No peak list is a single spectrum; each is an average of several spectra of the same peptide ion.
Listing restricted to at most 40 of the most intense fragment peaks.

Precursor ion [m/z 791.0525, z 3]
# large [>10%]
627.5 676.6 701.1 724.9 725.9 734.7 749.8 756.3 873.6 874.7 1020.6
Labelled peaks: 873.6 [y8]; 1020.6 [y9]; 676.6 [b11^2+]; 749.8 [b12^2+]; 627.5 [b11-H3PO4^2+]; 701.1 [b12-H3PO4^2+]; 874.7 [y8 isotope]
Matches: {"VKS[Phospho]IDINKEEDFPDLLSNSK": "uncertain"}

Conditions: Sample origin: Plasmodium falciparum. Spectra were acquired by CID fragmentation. The fragment scans are low resolution (about ±0.5 m/z).